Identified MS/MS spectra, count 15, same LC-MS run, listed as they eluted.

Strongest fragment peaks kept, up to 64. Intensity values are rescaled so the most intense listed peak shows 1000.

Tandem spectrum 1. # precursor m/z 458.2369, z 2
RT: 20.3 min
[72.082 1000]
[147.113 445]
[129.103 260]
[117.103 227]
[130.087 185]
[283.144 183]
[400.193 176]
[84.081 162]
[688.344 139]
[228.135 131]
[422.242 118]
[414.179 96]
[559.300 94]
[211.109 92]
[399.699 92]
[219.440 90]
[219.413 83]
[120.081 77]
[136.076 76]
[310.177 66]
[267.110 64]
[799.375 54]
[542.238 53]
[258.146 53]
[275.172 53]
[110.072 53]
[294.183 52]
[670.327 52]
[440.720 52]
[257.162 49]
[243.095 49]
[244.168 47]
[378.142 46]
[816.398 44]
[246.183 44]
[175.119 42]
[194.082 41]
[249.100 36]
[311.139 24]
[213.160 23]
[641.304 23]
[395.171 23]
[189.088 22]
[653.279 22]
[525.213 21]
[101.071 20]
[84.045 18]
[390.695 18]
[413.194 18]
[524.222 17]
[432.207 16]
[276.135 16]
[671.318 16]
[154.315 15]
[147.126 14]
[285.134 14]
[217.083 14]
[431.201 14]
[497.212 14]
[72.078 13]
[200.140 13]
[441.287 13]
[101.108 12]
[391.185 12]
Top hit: VQEHFQK 0.99
Calculated mass: 914.4610 Da
Measured neutral mass: 914.459 Da
Fragment ions:
ion	m/z
immonium V	72.08
y1	147.11
y1-H2O	129.10
y1-NH3	130.09
y6-NH3^2+	400.19
immonium K-NH3	84.08
y5	688.34
b2	228.14
y3	422.24
int(EHF)	414.18
y4	559.30
b2-NH3	211.11
y6-H2O^2+	399.70
immonium F	120.08
int(EH)	267.11
y6-NH3	799.38
int(QEHF)	542.24
y2-NH3	258.15
y2	275.17
immonium H	110.07
y5-H2O	670.33
y2-H2O	257.16
y6	816.40
int(EH-H2O)	249.10
b5	641.30
int(QEH)	395.17
immonium Q	101.07
immonium E-H2O	84.05
int(HFQ)	413.19
int(FQ)	276.14
y5-NH3	671.32
int(HF)	285.13
a2	200.14
immonium K	101.11

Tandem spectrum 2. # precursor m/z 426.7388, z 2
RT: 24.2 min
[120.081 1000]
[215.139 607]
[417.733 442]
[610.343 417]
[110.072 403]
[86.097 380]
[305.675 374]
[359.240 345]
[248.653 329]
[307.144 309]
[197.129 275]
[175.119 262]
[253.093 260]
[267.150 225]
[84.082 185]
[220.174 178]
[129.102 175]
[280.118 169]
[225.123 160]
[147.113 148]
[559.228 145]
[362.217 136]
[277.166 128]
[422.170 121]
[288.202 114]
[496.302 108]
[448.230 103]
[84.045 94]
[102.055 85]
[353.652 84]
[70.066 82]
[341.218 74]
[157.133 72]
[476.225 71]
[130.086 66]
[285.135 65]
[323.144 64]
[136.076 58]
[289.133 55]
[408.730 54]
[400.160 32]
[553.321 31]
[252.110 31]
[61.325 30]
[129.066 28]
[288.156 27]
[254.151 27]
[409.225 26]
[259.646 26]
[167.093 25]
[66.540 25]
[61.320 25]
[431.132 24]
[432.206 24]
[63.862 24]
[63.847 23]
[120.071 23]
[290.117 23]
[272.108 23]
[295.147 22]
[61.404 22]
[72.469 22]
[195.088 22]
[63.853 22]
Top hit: ELGGHAIR 0.99
Calculated mass: 851.4613 Da
Measured neutral mass: 851.463 Da
Fragment ions:
ion	m/z
a2	215.14
precursor-H2O^2+	417.73
y6	610.34
immonium H	110.07
immonium L/I	86.10
y6^2+	305.68
y3	359.24
y4^2+	248.65
y1	175.12
b2-H2O	225.12
y7^2+	362.22
y5^2+	277.17
y2	288.20
y4	496.30
immonium E-H2O	84.05
a1	102.06
b5-H2O	476.23
int(GGHA)	323.14
y5	553.32
int(GGH)	252.11
int(GH-CO)	167.09
int(GH)	195.09

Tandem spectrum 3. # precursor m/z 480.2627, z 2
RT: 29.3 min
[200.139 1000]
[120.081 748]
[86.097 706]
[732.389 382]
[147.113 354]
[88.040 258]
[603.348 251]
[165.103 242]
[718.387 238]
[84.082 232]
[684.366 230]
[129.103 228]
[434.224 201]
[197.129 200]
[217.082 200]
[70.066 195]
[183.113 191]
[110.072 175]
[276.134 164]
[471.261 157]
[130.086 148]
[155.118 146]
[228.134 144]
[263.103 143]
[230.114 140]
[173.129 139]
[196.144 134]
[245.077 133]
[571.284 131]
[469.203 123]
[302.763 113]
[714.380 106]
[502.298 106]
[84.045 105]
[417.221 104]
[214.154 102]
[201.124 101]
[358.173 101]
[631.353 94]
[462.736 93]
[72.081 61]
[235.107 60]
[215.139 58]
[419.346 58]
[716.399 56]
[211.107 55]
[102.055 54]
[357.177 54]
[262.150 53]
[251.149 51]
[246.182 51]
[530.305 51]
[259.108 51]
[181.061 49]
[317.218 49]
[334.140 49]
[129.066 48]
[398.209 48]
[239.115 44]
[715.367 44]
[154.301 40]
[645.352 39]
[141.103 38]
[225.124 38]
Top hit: NLETANAVK 0.99
Calculated mass: 958.5084 Da
Measured neutral mass: 958.511 Da
Fragment ions:
ion	m/z
a2	200.14
immonium L/I	86.10
y7	732.39
y1	147.11
y6	603.35
immonium K-NH3	84.08
y1-H2O	129.10
precursor-H2O^2+	471.26
y1-NH3	130.09
b2	228.13
y7-H2O	714.38
y5	502.30
immonium E-H2O	84.05
int(TANA)	358.17
immonium V	72.08
b2-NH3	211.11
immonium E	102.06
b3	357.18
y2	246.18
y3	317.22
y7-NH3	715.37

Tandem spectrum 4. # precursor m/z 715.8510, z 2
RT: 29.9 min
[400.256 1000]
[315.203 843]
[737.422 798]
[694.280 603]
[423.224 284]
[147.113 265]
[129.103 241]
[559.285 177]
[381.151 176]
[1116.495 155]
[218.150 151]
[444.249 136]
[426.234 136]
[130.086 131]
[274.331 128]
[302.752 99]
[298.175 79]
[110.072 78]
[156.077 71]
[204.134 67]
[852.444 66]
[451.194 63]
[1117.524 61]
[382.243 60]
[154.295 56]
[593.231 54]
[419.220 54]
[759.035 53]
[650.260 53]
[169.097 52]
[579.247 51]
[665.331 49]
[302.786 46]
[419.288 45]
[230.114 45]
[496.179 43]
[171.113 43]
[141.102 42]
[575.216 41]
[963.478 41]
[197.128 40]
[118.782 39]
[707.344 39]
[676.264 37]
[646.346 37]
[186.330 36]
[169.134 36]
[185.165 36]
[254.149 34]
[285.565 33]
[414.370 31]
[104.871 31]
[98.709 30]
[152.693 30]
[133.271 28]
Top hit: TPDHQDPPVEPAK 0.99
Calculated mass: 1429.6838 Da
Measured neutral mass: 1429.687 Da
Fragment ions:
ion	m/z
y3	315.20
y7	737.42
b6	694.28
int(PPVE)	423.22
y1	147.11
y1-H2O	129.10
y10^2+	559.29
int(DHQ)	381.15
b10	1116.50
y2	218.15
y4	444.25
y4-H2O	426.23
y1-NH3	130.09
y3-NH3	298.18
immonium H	110.07
y8	852.44
b4	451.19
int(PDHQD)	593.23
int(PA)	169.10
b5	579.25
y12^2+	665.33
int(DHQD)	496.18
a2	171.11
int(PA-CO)	141.10
y9-NH3	963.48
int(PV)	197.13
b6-H2O	676.26
int(PV-CO)	169.13

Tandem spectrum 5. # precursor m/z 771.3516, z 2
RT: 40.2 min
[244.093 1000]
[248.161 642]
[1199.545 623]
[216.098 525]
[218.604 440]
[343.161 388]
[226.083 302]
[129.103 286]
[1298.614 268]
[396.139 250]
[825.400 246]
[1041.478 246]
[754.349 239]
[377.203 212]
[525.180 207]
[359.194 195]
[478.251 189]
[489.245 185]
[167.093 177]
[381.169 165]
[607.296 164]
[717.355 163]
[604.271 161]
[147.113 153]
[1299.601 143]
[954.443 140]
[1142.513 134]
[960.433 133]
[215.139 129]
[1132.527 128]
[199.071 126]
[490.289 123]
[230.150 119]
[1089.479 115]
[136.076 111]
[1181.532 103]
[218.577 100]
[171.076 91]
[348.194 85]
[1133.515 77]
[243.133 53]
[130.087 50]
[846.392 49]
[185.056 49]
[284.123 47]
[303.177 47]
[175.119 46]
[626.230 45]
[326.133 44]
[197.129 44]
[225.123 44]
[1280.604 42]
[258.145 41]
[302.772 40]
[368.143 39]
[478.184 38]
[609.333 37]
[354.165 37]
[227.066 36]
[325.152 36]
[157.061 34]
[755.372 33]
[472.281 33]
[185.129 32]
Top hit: NEVGTSEAFETTEK 0.99
Calculated mass: 1540.6893 Da
Measured neutral mass: 1540.689 Da
Fragment ions:
ion	m/z
b2	244.09
y11	1199.55
a2	216.10
b3	343.16
b2-H2O	226.08
y1-H2O	129.10
y12	1298.61
y7	825.40
y9	1041.48
y3	377.20
y3-H2O	359.19
y4	478.25
y5	607.30
y1	147.11
y8	954.44
y10	1142.51
y11-H2O	1181.53
y1-NH3	130.09
b3-NH3	326.13
y12-H2O	1280.60
y2-H2O	258.15
b2-NH3	227.07
b3-H2O	325.15

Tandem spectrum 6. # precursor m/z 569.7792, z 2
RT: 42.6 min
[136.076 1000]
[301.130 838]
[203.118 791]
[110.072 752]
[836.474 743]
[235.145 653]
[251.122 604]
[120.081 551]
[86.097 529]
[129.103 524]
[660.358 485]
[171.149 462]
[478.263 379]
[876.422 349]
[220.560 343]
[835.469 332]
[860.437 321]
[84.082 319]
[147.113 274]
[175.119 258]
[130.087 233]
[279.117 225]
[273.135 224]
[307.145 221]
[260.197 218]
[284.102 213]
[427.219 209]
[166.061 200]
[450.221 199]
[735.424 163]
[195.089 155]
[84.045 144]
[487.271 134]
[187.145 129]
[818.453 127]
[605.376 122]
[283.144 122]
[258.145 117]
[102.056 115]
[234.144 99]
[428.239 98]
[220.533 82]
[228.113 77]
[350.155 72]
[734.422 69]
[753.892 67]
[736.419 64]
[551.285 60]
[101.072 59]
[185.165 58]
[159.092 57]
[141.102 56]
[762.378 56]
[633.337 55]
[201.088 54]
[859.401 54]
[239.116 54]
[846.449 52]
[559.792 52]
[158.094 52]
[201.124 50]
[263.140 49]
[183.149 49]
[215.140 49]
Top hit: FMAEPITDSK 0.99
Calculated mass: 1137.5376 Da
Measured neutral mass: 1137.544 Da
Fragment ions:
ion	m/z
a2	251.12
immonium F	120.08
immonium L/I	86.10
y1-H2O	129.10
y6	660.36
y8	860.44
immonium K-NH3	84.08
y1	147.11
y1-NH3	130.09
b2	279.12
int(PITD)	427.22
y4	450.22
immonium E-H2O	84.05
immonium E	102.06
y2	234.14
b3	350.16

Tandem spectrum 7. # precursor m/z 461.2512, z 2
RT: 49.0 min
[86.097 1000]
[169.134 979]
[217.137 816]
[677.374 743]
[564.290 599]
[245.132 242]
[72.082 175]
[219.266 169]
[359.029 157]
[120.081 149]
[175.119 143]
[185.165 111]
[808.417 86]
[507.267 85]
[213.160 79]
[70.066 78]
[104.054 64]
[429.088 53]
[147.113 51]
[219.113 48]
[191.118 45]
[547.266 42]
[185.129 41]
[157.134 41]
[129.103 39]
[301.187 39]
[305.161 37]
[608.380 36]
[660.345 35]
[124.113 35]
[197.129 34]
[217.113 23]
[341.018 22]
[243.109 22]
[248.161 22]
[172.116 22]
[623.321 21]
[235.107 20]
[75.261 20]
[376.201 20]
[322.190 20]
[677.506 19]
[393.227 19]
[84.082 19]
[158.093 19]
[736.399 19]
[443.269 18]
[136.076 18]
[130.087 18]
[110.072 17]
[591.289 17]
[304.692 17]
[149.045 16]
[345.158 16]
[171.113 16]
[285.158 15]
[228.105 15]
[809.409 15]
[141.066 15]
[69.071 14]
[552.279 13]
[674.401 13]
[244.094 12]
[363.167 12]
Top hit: LMIGNAFR 0.99
Calculated mass: 920.4902 Da
Measured neutral mass: 920.488 Da
Fragment ions:
ion	m/z
immonium L/I	86.10
a2	217.14
y6	677.37
y5	564.29
b2	245.13
immonium F	120.08
y1	175.12
y7	808.42
y4	507.27
immonium M	104.05
int(AF)	219.11
int(AF-CO)	191.12
y5-NH3	547.27
y2-NH3	305.16
y6-NH3	660.35
int(GNA)	243.11
y3-NH3	376.20
y2	322.19
y3	393.23
y1-NH3	158.09
int(IG)	171.11
int(IGN)	285.16

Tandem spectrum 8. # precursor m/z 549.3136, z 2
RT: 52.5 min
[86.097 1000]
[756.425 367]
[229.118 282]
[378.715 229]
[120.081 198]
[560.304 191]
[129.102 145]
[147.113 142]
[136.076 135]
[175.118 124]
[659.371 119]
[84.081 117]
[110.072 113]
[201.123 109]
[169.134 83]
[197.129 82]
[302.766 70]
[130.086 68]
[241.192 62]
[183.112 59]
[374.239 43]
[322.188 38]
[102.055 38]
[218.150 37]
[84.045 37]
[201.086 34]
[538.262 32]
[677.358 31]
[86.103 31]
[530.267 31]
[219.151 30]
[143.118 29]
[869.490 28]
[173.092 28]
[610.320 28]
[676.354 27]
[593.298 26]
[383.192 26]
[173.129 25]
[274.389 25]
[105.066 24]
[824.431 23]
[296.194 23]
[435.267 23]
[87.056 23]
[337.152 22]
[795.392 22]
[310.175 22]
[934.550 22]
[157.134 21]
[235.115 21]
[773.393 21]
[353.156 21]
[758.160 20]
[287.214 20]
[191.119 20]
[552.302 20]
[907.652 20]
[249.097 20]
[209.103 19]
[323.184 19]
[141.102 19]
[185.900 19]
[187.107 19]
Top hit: LDLPVGENLK 0.99
Calculated mass: 1096.6128 Da
Measured neutral mass: 1096.613 Da
Fragment ions:
ion	m/z
immonium L/I	86.10
y7	756.43
b2	229.12
y7^2+	378.72
y5	560.30
y1-H2O	129.10
y1	147.11
y6	659.37
immonium K-NH3	84.08
a2	201.12
int(PV-CO)	169.13
int(PV)	197.13
y1-NH3	130.09
y3	374.24
immonium E	102.06
immonium E-H2O	84.05
int(PVGENL)	610.32
int(PVGE)	383.19
immonium N	87.06

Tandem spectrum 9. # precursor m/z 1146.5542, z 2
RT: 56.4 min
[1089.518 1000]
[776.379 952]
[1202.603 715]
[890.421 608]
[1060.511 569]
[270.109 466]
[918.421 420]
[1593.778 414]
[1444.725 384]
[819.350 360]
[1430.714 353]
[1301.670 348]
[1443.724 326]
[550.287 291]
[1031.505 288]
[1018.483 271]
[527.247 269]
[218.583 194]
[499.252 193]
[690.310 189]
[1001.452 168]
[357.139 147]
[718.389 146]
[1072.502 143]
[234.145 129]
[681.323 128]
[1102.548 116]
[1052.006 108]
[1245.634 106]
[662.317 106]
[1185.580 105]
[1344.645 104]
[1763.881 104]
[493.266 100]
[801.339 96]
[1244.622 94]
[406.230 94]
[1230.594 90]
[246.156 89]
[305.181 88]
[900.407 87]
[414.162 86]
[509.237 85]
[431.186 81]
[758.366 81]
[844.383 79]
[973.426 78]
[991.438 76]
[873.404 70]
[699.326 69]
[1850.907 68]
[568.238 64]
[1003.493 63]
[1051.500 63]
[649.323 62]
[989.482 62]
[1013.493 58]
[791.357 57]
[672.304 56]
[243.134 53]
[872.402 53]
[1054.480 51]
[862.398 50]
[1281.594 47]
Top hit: TAPGDSGLYEVIAQNPEGSTASK 0.99
Calculated mass: 2291.0917 Da
Measured neutral mass: 2291.094 Da
Fragment ions:
ion	m/z
y11	1089.52
y8	776.38
y12	1202.60
y9	890.42
y21^2+	1060.51
int(PGD)	270.11
y15	1593.78
y14	1430.71
y13	1301.67
y6	550.29
y10	1018.48
int(PGDSGL)	527.25
y10-NH3	1001.45
int(PGDS)	357.14
b11-H2O	1072.50
y2	234.15
b8-H2O	681.32
y21-NH3^2+	1052.01
b12-H2O	1185.58
y17	1763.88
y5	493.27
y4	406.23
y3	305.18
int(PGDSG)	414.16
y8-H2O	758.37
b9-H2O	844.38
b10-H2O	973.43
b10	991.44
y9-NH3	873.40
b8	699.33
y18	1850.91
b7-H2O	568.24
y21-H2O^2+	1051.50
b9	862.40

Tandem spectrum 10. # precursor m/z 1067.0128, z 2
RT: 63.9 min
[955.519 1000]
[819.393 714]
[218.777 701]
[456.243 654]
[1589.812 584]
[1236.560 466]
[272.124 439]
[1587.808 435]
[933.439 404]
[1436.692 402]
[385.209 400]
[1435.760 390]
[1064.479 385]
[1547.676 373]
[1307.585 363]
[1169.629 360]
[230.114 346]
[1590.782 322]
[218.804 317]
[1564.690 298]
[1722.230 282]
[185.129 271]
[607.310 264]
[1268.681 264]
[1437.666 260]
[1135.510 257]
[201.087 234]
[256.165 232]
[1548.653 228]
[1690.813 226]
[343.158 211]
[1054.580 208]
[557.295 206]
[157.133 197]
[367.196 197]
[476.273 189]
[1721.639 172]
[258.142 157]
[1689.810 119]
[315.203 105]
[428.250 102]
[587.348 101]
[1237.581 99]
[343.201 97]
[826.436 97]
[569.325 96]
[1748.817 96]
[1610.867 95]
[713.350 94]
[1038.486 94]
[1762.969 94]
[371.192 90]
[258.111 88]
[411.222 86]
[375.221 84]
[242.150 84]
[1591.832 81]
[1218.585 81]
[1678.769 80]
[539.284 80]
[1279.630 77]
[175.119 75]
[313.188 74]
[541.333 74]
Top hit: ALAEAIQEATAMNPDMTVEK 0.99
Calculated mass: 2132.0130 Da
Measured neutral mass: 2132.011 Da
Fragment ions:
ion	m/z
y7	819.39
b5	456.24
y11	1236.56
int(AEA)	272.12
y8	933.44
b4	385.21
y9	1064.48
y14-NH3	1547.68
y12	1307.59
y14	1564.69
b2	185.13
y5	607.31
y10	1135.51
b3	256.17
a2	157.13
b4-H2O	367.20
y4	476.27
y2-H2O	258.14
a5	428.25
b8	826.44
b6	569.33
y16	1748.82
int(IQE)	371.19
y3	375.22
int(AIQ)	313.19
a6	541.33

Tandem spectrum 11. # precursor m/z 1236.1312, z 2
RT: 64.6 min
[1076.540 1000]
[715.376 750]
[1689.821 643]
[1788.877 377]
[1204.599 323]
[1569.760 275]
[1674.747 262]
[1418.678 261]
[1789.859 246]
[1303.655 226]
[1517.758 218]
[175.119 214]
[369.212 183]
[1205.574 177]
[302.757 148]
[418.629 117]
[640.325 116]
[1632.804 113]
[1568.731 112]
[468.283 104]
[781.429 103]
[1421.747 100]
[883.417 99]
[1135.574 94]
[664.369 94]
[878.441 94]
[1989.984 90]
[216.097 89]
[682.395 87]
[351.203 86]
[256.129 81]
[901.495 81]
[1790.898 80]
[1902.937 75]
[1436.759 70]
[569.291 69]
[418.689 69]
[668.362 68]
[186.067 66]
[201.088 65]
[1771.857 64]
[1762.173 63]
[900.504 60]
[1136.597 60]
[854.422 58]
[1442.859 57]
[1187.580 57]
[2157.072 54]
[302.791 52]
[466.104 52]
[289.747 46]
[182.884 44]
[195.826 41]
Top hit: AELPASLVGDVDVEPTYPQTVDR 0.90
Calculated mass: 2470.2227 Da
Measured neutral mass: 2470.248 Da
Fragment ions:
ion	m/z
y9	1076.54
y6	715.38
y16	1789.86
y1	175.12
int(LPAS)	369.21
y10	1205.57
int(PASLV)	468.28
b7-H2O	664.37
y7	878.44
y18	1989.98
int(PAS)	256.13
y17	1902.94
b6	569.29
b2	201.09
y16-H2O	1771.86
y10-H2O	1187.58

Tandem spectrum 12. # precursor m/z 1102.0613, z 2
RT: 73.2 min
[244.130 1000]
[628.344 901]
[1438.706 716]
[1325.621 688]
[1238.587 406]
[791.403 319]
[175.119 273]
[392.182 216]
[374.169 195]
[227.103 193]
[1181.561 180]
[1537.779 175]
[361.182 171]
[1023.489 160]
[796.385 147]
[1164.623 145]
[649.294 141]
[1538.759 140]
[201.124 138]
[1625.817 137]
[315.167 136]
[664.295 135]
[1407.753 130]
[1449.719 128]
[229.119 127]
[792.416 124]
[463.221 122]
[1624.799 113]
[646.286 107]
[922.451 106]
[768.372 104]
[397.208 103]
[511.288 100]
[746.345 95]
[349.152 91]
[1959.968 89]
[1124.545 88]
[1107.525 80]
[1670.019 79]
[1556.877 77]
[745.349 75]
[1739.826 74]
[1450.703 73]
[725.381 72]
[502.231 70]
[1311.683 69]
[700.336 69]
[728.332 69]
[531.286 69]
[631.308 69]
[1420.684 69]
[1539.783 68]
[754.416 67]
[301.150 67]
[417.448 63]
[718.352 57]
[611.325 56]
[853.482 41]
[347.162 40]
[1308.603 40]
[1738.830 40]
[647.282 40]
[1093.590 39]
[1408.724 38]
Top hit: FPEFQFPDVKVDPITQAPQ 0.90
Calculated mass: 2202.0997 Da
Measured neutral mass: 2202.108 Da
Fragment ions:
ion	m/z
y2	244.13
b3	374.17
y2-NH3	227.10
y14-NH3	1537.78
b5	649.29
y3	315.17
y13	1407.75
b12	1449.72
int(PITQA)	511.29
b17	1959.97
b9	1107.53
int(PEFQ)	502.23
y7	754.42
int(TQA)	301.15
Apparently also in the isolation window: DLYANSVLSGGTTMYPGIADR/2 at m/z 1101.03, with y1 175.12, b2 229.12, y3 361.18, b3 392.18, b4 463.22, y5 531.29, y6 628.34, b6 664.30, y7 791.40, y8 922.45, y9 1023.49, y10 1124.55, y11 1181.56, y12 1238.59, y13 1325.62, y14 1438.71, y16 1624.80

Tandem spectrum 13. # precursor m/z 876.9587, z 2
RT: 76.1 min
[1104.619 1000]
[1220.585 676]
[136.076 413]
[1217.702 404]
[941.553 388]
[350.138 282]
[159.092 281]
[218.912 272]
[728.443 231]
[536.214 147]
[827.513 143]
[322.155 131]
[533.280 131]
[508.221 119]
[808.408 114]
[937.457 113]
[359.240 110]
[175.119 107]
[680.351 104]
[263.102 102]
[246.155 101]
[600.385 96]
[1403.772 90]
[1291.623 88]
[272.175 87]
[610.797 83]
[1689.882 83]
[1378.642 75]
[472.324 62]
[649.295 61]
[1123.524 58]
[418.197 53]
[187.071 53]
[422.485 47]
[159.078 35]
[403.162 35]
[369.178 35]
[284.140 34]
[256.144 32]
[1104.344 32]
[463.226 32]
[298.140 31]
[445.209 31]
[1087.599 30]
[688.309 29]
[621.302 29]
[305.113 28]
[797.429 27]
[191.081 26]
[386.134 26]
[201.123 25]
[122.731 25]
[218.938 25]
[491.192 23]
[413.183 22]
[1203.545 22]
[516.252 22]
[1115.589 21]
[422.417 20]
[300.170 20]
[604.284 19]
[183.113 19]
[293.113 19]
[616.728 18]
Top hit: GEYWIYNVQQILAR 0.99
Calculated mass: 1751.8995 Da
Measured neutral mass: 1751.903 Da
Fragment ions:
ion	m/z
y9	1104.62
immonium Y	136.08
y10	1217.70
y8	941.55
b3	350.14
immonium W	159.09
y6	728.44
b4	536.21
y7	827.51
a4	508.22
y3	359.24
y1	175.12
y2	246.16
y5	600.39
y11	1403.77
int(WI-CO)	272.18
y4	472.32
b5	649.30
b2	187.07
a2	159.08
y9-NH3	1087.60
a5	621.30
int(WI)	300.17
int(EY)	293.11
Apparently also in the isolation window: FDLSAPWEQFPNFR/2 at m/z 877.42, with b2 263.10, y4 533.28, y5 680.35, y6 808.41, y7 937.46, y9 1220.59, y10 1291.62

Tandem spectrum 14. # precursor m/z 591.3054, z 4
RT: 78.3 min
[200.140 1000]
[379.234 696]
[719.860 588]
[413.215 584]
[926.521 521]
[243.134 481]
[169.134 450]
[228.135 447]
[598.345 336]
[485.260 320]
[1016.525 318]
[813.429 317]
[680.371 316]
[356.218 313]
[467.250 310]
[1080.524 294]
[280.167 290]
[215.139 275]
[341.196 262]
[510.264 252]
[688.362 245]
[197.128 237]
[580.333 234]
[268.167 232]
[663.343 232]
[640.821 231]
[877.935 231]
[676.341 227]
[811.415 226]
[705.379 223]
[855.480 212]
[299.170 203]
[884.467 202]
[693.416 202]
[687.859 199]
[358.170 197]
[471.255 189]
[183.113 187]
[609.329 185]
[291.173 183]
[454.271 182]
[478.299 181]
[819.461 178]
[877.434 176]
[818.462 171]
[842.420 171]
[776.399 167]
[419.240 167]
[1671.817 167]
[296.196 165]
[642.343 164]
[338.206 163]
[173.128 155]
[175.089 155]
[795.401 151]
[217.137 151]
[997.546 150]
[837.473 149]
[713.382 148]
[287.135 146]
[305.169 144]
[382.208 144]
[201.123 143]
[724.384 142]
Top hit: NIANPVAMISASIDM[+15.9949]LNHLGHK 0.99
Calculated mass: 2361.1933 Da
Measured neutral mass: 2361.192 Da
Fragment ions:
ion	m/z
a2	200.14
y13^2+	719.86
b4	413.22
b2	228.14
y9-CH4SO	1016.53
b7	680.37
y9	1080.52
y3	341.20
b5	510.26
y6-NH3	688.36
int(PVA)	268.17
b7-NH3	663.34
y11^2+	640.82
y16^2+ iso1	877.94
y12^2+	676.34
b8	811.42
y6	705.38
b3	299.17
y13-CH4SO^2+	687.86
b6	609.33
y4	454.27
y7 iso1	819.46
y16^2+	877.43
y7	818.46
y14^2+	776.40
int(ANPV)	382.21

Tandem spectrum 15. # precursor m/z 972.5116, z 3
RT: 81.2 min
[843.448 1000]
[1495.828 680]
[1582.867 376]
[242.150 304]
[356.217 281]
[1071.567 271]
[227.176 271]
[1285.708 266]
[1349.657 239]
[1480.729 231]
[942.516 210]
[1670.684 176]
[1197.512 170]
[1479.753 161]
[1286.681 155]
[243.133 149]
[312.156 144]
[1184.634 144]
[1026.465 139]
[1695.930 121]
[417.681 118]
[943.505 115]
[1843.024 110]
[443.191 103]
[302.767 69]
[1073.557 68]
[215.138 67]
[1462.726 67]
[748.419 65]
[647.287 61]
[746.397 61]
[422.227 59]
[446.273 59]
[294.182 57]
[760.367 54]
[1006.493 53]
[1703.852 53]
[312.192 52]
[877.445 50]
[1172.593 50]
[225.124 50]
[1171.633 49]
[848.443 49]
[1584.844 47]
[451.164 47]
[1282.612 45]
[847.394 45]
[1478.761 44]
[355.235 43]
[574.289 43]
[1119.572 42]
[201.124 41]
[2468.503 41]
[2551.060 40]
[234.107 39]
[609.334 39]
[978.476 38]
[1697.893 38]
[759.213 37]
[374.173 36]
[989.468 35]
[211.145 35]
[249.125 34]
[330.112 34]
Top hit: ILEMSPVDGMFLSPITLEVPHYGTLR 0.99
Calculated mass: 2914.4973 Da
Measured neutral mass: 2914.513 Da
Fragment ions:
ion	m/z
y7	843.45
y13	1495.83
y14	1582.87
b3	356.22
y9	1071.57
b2	227.18
y11	1285.71
y8	942.52
int(LE)	243.13
int(PVD)	312.16
y10	1184.63
y15	1695.93
y16	1843.02
y19^2+	1073.56
int(IT)	215.14
y13^2+	748.42
int(PVDGMF)	647.29
y6	746.40
y7^2+	422.23
y4	446.27
int(PIT-H2O)	294.18
int(PIT)	312.19
int(LE-H2O)	225.12
y21^2+	1171.63
int(DGMF)	451.16
b5	574.29
int(LS)	201.12
y5	609.33
int(LEM)	374.17
int(PI)	211.15

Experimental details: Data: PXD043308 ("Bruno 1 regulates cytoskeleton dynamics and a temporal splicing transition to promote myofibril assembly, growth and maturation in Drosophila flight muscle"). Sample source (organism): Drosophila melanogaster. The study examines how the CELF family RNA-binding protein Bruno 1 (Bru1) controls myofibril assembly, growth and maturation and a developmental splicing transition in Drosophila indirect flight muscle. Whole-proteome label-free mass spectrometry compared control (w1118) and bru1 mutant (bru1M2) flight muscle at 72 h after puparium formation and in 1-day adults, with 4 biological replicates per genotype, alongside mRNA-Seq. Experimental condition: material: flight muscle. Proteolysis: trypsin. Precursors were fragmented using HCD; instrument: Q Exactive HF.